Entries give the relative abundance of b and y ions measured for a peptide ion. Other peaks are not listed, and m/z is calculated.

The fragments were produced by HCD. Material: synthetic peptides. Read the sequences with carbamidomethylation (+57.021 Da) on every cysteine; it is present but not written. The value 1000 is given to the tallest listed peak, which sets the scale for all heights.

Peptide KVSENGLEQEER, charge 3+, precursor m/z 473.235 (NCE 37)
(175.119, 706) (y_1)
(217.106, 7) (y_3(2+))
(222.626, 6) (b_4(2+))
(228.171, 76) (b_2)
(279.648, 58) (b_5(2+))
(281.135, 12) (y_4(2+))
(304.162, 779) (y_2)
(308.158, 35) (b_6(2+))
(315.203, 61) (b_3)
(345.656, 4) (y_5(2+))
(402.198, 4) (y_6(2+))
(433.204, 481) (y_3)
(444.245, 212) (b_4)
(558.288, 47) (b_5)
(561.263, 848) (y_4)
(615.310, 500) (b_6)
(645.302, 9) (y_11(2+))
(690.305, 1000) (y_5)
(728.394, 86) (b_7)
(803.389, 50) (y_6)
(857.436, 20) (b_8)
(860.411, 28) (y_7)
(974.454, 4) (y_8)

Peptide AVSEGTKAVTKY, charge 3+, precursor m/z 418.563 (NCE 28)
(171.113, 160) (b_2)
(182.081, 66) (y_1)
(258.145, 8) (b_3)
(310.176, 72) (y_2)
(355.216, 8) (y_6(2+))
(405.740, 7) (y_7(2+))
(411.224, 46) (y_3)
(434.250, 120) (y_8(2+))
(498.772, 58) (y_9(2+))
(510.292, 30) (y_4)
(542.288, 1000) (y_10(2+))
(581.329, 45) (y_5)
(591.822, 114) (y_11(2+))
(673.352, 86) (b_7)
(709.424, 29) (y_6)
(810.472, 12) (y_7)
(867.493, 91) (y_8)
(996.536, 7) (y_9)
(1083.568, 3) (y_10)

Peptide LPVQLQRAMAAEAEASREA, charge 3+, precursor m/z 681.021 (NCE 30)
(211.144, 289) (b_2)
(219.098, 28) (y_2)
(310.213, 117) (b_3)
(367.177, 23) (y_7(2+))
(375.199, 30) (y_3)
(418.261, 42) (b_7(2+))
(438.271, 116) (b_4)
(453.780, 128) (b_8(2+))
(462.231, 165) (y_4)
(519.300, 127) (b_9(2+))
(533.268, 342) (y_5)
(554.818, 132) (b_10(2+))
(590.337, 113) (b_11(2+))
(654.858, 161) (b_12(2+))
(662.310, 376) (y_6)
(690.377, 78) (b_13(2+))
(733.348, 494) (y_7)
(745.854, 307) (y_14(2+))
(754.898, 55) (b_14(2+))
(802.396, 469) (y_15(2+))
(862.390, 297) (y_8)
(866.426, 988) (y_16(2+))
(911.983, 30) (b_17(2+))
(915.960, 1000) (y_17(2+))
(933.427, 210) (y_9)
(964.486, 575) (y_18(2+))
(1004.464, 178) (y_10)
(1037.592, 36) (b_9)
(1108.630, 61) (b_10)
(1135.505, 67) (y_11)
(1179.667, 27) (b_11)
(1206.542, 28) (y_12)

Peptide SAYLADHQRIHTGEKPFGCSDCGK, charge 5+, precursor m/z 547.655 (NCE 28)
(147.113, 147) (y_1)
(159.076, 1000) (b_2)
(204.134, 47) (y_2)
(322.140, 231) (b_3)
(364.165, 368) (y_3)
(484.244, 120) (b_13(3+))
(514.202, 133) (y_9(2+))
(566.224, 56) (y_5)
(659.640, 138) (y_17(3+))
(671.282, 117) (y_12(2+))
(705.327, 417) (y_18(3+))
(721.806, 152) (y_13(2+))
(743.669, 182) (y_19(3+))
(767.348, 844) (y_20(3+))
(783.276, 119) (y_7)
(805.043, 235) (y_21(3+))
(1027.397, 80) (y_9)

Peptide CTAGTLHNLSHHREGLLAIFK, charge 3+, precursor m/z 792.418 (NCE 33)
(147.113, 803) (y_1)
(262.086, 388) (b_2)
(294.181, 833) (y_2)
(333.123, 112) (b_3)
(407.265, 61) (y_3)
(592.351, 86) (y_10(2+))
(817.960, 196) (y_14(2+))
(886.489, 439) (y_15(2+))
(892.934, 196) (b_16(2+))
(943.031, 208) (y_16(2+))
(949.476, 380) (b_17(2+))
(984.995, 1000) (b_18(2+))
(993.555, 95) (y_17(2+))
(1022.066, 512) (y_18(2+))
(1041.537, 517) (b_19(2+))
(1057.584, 540) (y_19(2+))
(1108.108, 83) (y_20(2+))

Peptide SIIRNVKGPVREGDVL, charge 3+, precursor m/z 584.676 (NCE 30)
(132.102, 461) (y_1)
(201.123, 109) (b_2)
(231.170, 52) (y_2)
(292.679, 11) (b_5(2+))
(314.207, 7) (b_3)
(342.214, 8) (b_6(2+))
(406.261, 31) (b_7(2+))
(434.772, 154) (b_8(2+))
(442.745, 71) (y_8(2+))
(470.309, 17) (b_4)
(471.256, 42) (y_9(2+))
(483.298, 22) (b_9(2+))
(532.832, 10) (b_10(2+))
(535.304, 58) (y_10(2+))
(584.352, 125) (b_5)
(610.883, 21) (b_11(2+))
(641.859, 10) (y_12(2+))
(675.404, 12) (b_12(2+))
(683.420, 276) (b_6)
(688.362, 36) (y_6)
(703.915, 18) (b_13(2+))
(719.910, 39) (y_13(2+))
(761.428, 1000) (b_14(2+))
(776.452, 204) (y_14(2+))
(787.431, 28) (y_7)
(810.963, 481) (b_15(2+))
(868.536, 43) (b_8)
(884.484, 125) (y_8)
(941.505, 443) (y_9)
(1069.600, 33) (y_10)

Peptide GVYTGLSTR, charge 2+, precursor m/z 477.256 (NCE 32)
(157.097, 143) (b_2)
(175.119, 129) (y_1)
(276.167, 25) (y_2)
(320.160, 51) (b_3)
(363.199, 182) (y_3)
(399.211, 9) (y_7(2+))
(421.208, 26) (b_4)
(476.283, 142) (y_4)
(533.304, 1000) (y_5)
(634.352, 972) (y_6)
(779.393, 140) (b_8)
(797.415, 836) (y_7)

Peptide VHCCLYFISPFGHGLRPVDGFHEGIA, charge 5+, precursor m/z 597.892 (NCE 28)
(203.139, 39) (y_2)
(237.135, 143) (b_2)
(260.160, 19) (y_3)
(279.102, 56) (b_4(2+))
(335.644, 86) (b_5(2+))
(397.165, 129) (b_3)
(417.175, 64) (b_6(2+))
(490.710, 35) (b_7(2+))
(502.260, 56) (y_14(3+))
(521.267, 31) (y_15(3+))
(526.262, 63) (y_5)
(557.196, 594) (b_4)
(570.290, 82) (y_16(3+))
(599.304, 18) (y_11(2+))
(602.641, 1000) (y_17(3+))
(631.652, 979) (y_18(3+))
(669.346, 179) (y_19(3+))
(670.280, 766) (b_5)
(681.334, 19) (b_17(3+))
(684.357, 167) (y_13(2+))
(718.369, 173) (y_20(3+))
(730.352, 92) (y_7)
(752.886, 163) (y_14(2+))
(772.724, 46) (y_21(3+))
(781.397, 201) (y_15(2+))
(810.418, 43) (y_22(3+))
(833.343, 386) (b_6)
(854.931, 126) (y_16(2+))
(903.458, 476) (y_17(2+))
(944.447, 12) (y_9)
(946.974, 449) (y_18(2+))
(980.412, 142) (b_7)
(1003.516, 69) (y_19(2+))
(1041.500, 33) (y_10)
(1367.707, 28) (y_13)

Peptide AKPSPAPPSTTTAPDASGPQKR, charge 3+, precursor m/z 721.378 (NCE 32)
(175.119, 71) (y_1)
(200.139, 212) (b_2)
(264.666, 9) (y_4(2+))
(293.177, 23) (y_5(2+))
(297.192, 17) (b_3)
(303.214, 14) (y_2)
(325.187, 56) (b_7(2+))
(336.693, 30) (y_6(2+))
(372.212, 137) (y_7(2+))
(373.713, 8) (b_8(2+))
(384.224, 24) (b_4)
(417.229, 8) (b_9(2+))
(429.725, 31) (y_8(2+))
(467.753, 15) (b_10(2+))
(478.251, 654) (y_9(2+))
(481.277, 29) (b_5)
(513.770, 117) (y_10(2+))
(518.277, 13) (b_11(2+))
(528.325, 57) (y_4)
(552.314, 75) (b_6)
(564.294, 41) (y_11(2+))
(568.801, 23) (b_12(2+))
(585.347, 108) (y_5)
(604.320, 33) (b_13(2+))
(614.818, 21) (y_12(2+))
(665.341, 16) (y_13(2+))
(672.379, 139) (y_6)
(708.857, 14) (y_14(2+))
(710.359, 12) (b_15(2+))
(743.416, 215) (y_7)
(757.384, 103) (y_15(2+))
(805.910, 1000) (y_16(2+))
(833.452, 23) (b_9)
(841.429, 56) (y_17(2+))
(858.443, 108) (y_8)
(889.955, 165) (y_18(2+))
(933.471, 67) (y_19(2+))
(934.499, 53) (b_10)
(955.496, 796) (y_9)
(981.998, 184) (y_20(2+))
(1026.533, 92) (y_10)
(1035.547, 22) (b_11)
(1127.580, 61) (y_11)
(1136.595, 33) (b_12)
(1207.632, 99) (b_13)
(1228.628, 23) (y_12)
(1329.676, 12) (y_13)
(1416.708, 10) (y_14)
(1513.760, 31) (y_15)
(1610.813, 37) (y_16)

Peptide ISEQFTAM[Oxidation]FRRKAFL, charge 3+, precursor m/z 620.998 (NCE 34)
(132.102, 90) (y_1)
(201.123, 255) (b_2)
(279.170, 25) (y_2)
(330.166, 21) (b_3)
(469.290, 23) (y_7(2+))
(478.302, 21) (y_4)
(578.326, 81) (y_9(2+))
(628.850, 270) (y_10(2+))
(634.404, 32) (y_5)
(702.384, 416) (y_11(2+))
(766.414, 335) (y_12(2+))
(830.935, 352) (y_13(2+))
(865.446, 116) (b_14(2+))
(874.451, 1000) (y_14(2+))